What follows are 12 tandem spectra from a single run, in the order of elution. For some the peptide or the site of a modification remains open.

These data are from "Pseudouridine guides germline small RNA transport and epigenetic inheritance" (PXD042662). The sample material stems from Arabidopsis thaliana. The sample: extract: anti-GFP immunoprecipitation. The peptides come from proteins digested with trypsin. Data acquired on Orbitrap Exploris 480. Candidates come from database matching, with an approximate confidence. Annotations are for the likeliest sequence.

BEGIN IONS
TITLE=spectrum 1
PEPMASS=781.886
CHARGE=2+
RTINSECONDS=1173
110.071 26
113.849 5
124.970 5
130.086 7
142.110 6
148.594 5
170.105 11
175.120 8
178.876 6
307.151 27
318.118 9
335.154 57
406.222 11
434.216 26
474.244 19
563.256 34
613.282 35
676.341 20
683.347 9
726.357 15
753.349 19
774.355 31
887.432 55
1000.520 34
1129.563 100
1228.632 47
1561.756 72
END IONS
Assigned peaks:
175.120,y1
474.244,y4
774.355,y7
887.432,y8
1000.520,y9
1129.563,y10
1228.632,y11
683.347,y12²⁺
434.216,b4
563.256,b5
676.341,b6
318.118,b3-NH3
307.151,a3
406.222,a4
110.071,H immonium
Peptide: [+26.0157]-NGHVEIIANDQGNR
Reliability: 85%
Could also be: anything else (prob. 15%)
Cleavages seen: 8 of 13
Residues whose order the peaks leave open: N1-G2, A8-D10, Q11-N13

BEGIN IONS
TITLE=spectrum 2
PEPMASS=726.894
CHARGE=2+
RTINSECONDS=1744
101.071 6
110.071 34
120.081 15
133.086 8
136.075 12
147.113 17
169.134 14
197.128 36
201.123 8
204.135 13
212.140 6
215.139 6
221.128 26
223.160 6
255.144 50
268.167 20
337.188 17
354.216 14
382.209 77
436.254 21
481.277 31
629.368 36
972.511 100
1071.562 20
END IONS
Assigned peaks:
147.113,y1
204.135,y2
629.368,y7
972.511,y11
197.128,b2
268.167,b3
382.209,b4
481.277,b5
169.134,a2
354.216,a4
101.071,Q immonium
Peptide: [+26.0157]-LGANVGSAQGPTGLGK
Reliability: 40%
Could also be: anything else (prob. 60%)

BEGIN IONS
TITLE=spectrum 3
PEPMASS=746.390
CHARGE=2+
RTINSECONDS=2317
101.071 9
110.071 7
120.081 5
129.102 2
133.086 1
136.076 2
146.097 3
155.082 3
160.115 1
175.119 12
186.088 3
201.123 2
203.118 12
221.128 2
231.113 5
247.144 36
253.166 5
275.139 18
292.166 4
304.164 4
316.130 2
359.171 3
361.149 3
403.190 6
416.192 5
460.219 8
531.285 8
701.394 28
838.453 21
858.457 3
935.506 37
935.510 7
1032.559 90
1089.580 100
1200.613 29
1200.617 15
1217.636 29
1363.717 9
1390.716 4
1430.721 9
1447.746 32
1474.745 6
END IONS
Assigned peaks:
175.119,y1
304.164,y2
531.285,y4
701.394,y6
838.453,y7
935.506,y8
1032.559,y9
1089.580,y10
1217.636,y11
275.139,b2
460.219,b4
1200.613,y11-NH3
416.192,b8-NH3²⁺
247.144,a2
155.082,internal GP
186.088,internal QG
101.071,Q immonium
110.071,H immonium
120.081,F immonium
Peptide: [+26.0157]-TFQGPPHGIQVER
Reliability: 75%
Could also be: anything else (prob. 25%)

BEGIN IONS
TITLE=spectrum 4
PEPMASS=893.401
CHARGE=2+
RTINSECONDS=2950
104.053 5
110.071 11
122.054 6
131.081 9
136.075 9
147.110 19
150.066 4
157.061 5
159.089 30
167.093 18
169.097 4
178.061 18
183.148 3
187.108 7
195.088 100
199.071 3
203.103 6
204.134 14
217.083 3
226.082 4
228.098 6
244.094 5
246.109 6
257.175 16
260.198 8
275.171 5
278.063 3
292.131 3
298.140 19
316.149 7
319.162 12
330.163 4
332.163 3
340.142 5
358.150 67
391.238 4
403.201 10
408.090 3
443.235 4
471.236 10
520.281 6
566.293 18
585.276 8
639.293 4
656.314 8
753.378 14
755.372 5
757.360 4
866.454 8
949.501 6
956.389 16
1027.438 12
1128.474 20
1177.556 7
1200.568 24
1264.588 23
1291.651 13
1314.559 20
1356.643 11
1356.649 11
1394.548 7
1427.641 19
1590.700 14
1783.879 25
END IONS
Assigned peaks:
147.110,y1
260.198,y2
391.238,y3
520.281,y4
956.389,y8
1027.438,y9
1128.474,y10
195.088,b2
358.150,b3
471.236,b4
585.276,b5
656.314,b6
757.360,b7
340.142,b3-H2O
639.293,b6-NH3
167.093,a2
408.090,internal C[+45.9877]EE
104.053,M immonium
110.071,H immonium
136.075,Y immonium
Peptide: GHYLNATAGTC[+45.9877]EEMIK selected as M+2
Reliability: 50%
Could also be: GHYLNATAGTC[+45.9877]EEMLK selected as M+2 (prob. 50%)
Mass alone cannot separate the I and L versions.

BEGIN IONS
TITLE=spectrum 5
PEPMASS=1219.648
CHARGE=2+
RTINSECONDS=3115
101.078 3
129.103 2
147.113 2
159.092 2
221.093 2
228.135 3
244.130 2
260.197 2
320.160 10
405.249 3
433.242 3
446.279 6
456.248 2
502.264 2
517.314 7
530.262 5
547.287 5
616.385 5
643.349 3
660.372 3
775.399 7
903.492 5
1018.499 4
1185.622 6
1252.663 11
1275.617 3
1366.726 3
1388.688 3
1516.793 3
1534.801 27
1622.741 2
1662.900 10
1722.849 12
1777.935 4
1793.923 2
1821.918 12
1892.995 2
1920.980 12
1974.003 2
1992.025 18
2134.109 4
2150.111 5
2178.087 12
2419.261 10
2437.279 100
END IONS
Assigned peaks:
147.113,y1
260.197,y2
446.279,y3
517.314,y4
616.385,y5
1252.663,y11
1366.726,y12
1534.801,y14
1662.900,y15
1777.935,y16
221.093,b2
320.160,b3
433.242,b4
547.287,b5
660.372,b6
775.399,b7
903.492,b8
1185.622,b11
1722.849,b16
1821.918,b17
1920.980,b18
1992.025,b19
2178.087,b20
129.103,y1-H2O
1516.793,y14-H2O
530.262,b5-NH3
643.349,b6-NH3
1974.003,b19-H2O
405.249,a4
1793.923,a17
1892.995,a18
2150.111,a20
2437.279,parent
228.135,internal IN
244.130,internal DK
456.248,internal INLD
159.092,W immonium
Peptide: YGVINLDKPANPSSHEVVAWIK selected as M+1
Reliability: 99%
Cleavages seen: 15 of 21
Residues whose order the peaks leave open: Y1-G2, P9-A10, P12-E16

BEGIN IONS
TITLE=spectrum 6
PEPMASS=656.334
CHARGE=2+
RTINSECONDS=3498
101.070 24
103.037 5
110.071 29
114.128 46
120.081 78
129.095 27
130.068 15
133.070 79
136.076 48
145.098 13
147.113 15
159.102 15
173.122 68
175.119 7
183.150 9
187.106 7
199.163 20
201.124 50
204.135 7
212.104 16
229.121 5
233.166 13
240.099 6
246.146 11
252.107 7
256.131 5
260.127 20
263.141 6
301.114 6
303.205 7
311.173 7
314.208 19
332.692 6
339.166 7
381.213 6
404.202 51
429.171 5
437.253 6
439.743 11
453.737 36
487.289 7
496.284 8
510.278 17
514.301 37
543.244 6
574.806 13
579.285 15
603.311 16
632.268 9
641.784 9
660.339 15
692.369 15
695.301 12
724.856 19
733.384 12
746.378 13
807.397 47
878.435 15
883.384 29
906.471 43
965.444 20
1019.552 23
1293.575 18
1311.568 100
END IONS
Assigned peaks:
147.113,y1
204.135,y2
303.205,y3
514.301,y5
883.384,y8
201.124,b2
314.208,b3
187.106,y2-NH3
660.339,y6-NH3
136.076,Y immonium
Peptide: TVLIC[+45.9877]GYPNVGK selected as M+2
Reliability: 90%
Cleavages seen: 7 of 11
Residues whose order the peaks leave open: T1-V2, C5-Y7, P8-N9

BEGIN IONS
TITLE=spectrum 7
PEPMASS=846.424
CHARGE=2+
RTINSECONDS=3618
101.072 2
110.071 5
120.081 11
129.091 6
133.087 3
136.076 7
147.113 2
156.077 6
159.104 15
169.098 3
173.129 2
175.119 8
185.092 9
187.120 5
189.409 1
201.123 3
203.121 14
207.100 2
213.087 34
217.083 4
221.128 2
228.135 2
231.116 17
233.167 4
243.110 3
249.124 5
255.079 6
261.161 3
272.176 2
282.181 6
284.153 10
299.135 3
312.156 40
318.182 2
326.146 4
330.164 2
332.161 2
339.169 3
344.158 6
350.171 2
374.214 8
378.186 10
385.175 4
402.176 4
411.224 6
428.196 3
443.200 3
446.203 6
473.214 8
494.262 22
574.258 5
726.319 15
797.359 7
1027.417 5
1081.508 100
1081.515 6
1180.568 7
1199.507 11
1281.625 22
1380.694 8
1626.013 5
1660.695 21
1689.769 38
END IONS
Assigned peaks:
175.119,y1
374.214,y3
1081.508,y9
1180.568,y10
1281.625,y11
1380.694,y12
213.087,b2
312.156,b3
411.224,b4
494.262,b5-H2O
185.092,a2
169.098,internal PA
173.129,internal VT-CO
201.123,internal VT
332.161,internal PAY
101.072,Q immonium
120.081,F immonium
136.076,Y immonium
Peptide: [+26.0157]-DAVVTVPAYFNDAQR
Reliability: 85%
Could also be: anything else (prob. 15%)
Cleavages seen: 7 of 14
Residues whose order the peaks leave open: D1-A2, P7-D12, A13-Q14

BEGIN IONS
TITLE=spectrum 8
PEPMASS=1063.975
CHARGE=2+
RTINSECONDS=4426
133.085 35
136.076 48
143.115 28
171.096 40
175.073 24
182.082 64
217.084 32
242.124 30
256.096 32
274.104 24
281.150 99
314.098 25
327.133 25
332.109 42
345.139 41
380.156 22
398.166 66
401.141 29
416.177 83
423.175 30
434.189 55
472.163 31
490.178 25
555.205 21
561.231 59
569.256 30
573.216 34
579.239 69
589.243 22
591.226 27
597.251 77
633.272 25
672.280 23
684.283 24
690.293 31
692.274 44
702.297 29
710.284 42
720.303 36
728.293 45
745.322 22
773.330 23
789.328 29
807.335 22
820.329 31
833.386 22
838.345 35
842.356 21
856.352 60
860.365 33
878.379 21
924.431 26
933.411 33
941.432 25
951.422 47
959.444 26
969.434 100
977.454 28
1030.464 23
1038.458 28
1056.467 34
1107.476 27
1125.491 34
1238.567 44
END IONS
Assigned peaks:
182.082,y1
281.150,y2
175.073,b2
434.189,b5
597.251,b6
728.293,b7
856.352,b8
969.434,b9
1056.467,b10
345.139,b4-H2O
416.177,b5-H2O
579.239,b6-H2O
710.284,b7-H2O
838.345,b8-H2O
951.422,b9-H2O
1038.458,b10-H2O
1125.491,b11-H2O
1238.567,b12-H2O
569.256,a6
274.104,internal DSA
314.098,internal SED-H2O
332.109,internal SED
136.076,Y immonium
Peptide: SSSTAYMQLSSLTSEDSAVY
Reliability: 90%
Cleavages seen: 9 of 19
Residues whose order the peaks leave open: S3-A5, S11-A18

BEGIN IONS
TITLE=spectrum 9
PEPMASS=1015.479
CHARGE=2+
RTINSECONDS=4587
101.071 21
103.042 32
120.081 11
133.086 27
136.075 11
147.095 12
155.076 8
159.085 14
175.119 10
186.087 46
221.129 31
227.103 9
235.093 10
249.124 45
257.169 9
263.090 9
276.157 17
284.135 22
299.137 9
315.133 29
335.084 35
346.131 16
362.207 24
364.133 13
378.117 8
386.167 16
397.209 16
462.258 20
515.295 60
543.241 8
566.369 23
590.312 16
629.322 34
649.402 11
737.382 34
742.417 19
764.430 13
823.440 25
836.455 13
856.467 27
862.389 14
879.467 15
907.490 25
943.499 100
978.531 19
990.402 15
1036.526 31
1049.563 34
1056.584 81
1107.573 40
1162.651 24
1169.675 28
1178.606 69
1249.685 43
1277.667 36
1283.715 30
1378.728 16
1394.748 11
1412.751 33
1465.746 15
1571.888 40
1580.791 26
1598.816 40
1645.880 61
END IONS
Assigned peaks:
462.258,y4
590.312,y5
737.382,y6
836.455,y7
907.490,y8
1036.526,y9
1107.573,y10
1178.606,y11
1277.667,y12
1378.728,y13
1465.746,y14
1580.791,y15
186.087,b2
335.084,b3
378.117,internal C[+45.9877]ID
101.071,Q immonium
120.081,F immonium
Peptide: ANC[+45.9877]IDSTVAAEAVFQSEVK selected as M+2
Reliability: 99%
Cleavages seen: 14 of 18
Residues whose order the peaks leave open: A1-N2, S16-K19

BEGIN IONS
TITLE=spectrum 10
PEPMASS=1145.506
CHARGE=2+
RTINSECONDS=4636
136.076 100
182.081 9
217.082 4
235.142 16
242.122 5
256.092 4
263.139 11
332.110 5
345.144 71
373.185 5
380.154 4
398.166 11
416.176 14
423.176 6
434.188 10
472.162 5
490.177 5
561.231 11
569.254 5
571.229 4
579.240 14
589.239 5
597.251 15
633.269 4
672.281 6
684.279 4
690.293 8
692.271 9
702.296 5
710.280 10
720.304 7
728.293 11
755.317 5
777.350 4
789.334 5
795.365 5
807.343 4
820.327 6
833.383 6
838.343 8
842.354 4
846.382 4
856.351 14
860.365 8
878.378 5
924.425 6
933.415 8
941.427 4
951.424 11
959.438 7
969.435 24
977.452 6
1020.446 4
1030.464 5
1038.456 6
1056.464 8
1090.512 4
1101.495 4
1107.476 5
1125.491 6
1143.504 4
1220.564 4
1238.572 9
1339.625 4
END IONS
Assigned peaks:
182.081,y1
345.144,y2
434.188,b5
597.251,b6
728.293,b7
856.351,b8
969.435,b9
1056.464,b10
1143.504,b11
416.176,b5-H2O
579.240,b6-H2O
710.280,b7-H2O
838.343,b8-H2O
951.424,b9-H2O
1038.456,b10-H2O
1125.491,b11-H2O
1238.572,b12-H2O
1339.625,b13-H2O
569.254,a6
217.082,internal SE
235.142,internal VY-CO
263.139,internal VY
332.110,internal SED
136.076,Y immonium
Peptide: SSSTAYMQLSSLTSEDSAVYY
Reliability: 90%
Cleavages seen: 9 of 20
Residues whose order the peaks leave open: S1-A5, L12-V19

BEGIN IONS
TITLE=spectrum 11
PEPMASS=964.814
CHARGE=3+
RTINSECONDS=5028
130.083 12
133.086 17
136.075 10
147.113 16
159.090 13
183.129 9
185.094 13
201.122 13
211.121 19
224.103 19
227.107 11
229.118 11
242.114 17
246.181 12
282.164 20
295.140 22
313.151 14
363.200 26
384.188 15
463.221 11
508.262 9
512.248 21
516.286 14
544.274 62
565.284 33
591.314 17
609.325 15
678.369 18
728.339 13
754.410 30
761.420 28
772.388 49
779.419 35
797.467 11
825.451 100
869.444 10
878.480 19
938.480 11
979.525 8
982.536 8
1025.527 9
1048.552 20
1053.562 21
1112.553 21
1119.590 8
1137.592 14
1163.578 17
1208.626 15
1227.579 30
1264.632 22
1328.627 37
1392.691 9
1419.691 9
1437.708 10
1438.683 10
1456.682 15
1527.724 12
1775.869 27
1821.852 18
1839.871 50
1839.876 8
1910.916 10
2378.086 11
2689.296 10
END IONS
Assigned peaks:
147.113,y1
1025.527,y8
1112.553,y9
1227.579,y10
1264.632,y23²⁺
Peptide: QVHPDIGISSKAMGIMN[+0.9840]SFINDIFEK
Reliability: 50%
Could also be: anything else (prob. 50%)

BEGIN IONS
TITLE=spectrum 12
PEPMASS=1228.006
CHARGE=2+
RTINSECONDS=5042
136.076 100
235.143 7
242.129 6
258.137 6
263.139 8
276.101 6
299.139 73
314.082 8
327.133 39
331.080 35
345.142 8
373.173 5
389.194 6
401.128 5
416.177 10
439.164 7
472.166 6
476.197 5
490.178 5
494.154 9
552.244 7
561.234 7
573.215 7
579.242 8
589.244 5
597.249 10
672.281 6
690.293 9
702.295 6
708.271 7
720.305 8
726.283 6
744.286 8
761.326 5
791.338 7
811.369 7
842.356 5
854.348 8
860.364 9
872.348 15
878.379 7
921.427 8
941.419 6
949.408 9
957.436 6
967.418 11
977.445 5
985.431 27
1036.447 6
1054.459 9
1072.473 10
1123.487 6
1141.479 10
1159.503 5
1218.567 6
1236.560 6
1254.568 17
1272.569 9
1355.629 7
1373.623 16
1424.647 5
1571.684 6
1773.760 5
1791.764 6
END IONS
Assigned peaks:
331.080,y2
597.249,b6
744.286,b7
872.348,b8
985.431,b9
1072.473,b10
1159.503,b11
1272.569,b12
1373.623,b13
1791.764,b17
345.142,b4-H2O
416.177,b5-H2O
579.242,b6-H2O
726.283,b7-H2O
854.348,b8-H2O
921.427,b9-CH4SO
967.418,b9-H2O
1054.459,b10-H2O
1141.479,b11-H2O
1254.568,b12-H2O
1355.629,b13-H2O
1571.684,b15-H2O
1773.760,b17-H2O
957.436,a9
235.143,internal VY-CO
263.139,internal VY
276.101,internal M[+15.9949]Q
299.139,internal YY-CO
327.133,internal YY
373.173,internal DSAV
439.164,internal YM[+15.9949]Q
136.076,Y immonium
Peptide: SSSTAYM[+15.9949]QLSSLTSEDSAVYYC[+45.9877]
Reliability: 90%
Cleavages seen: 10 of 21
Residues whose order the peaks leave open: S1-Y6, S14-S17, A18-Y20, Y21-C22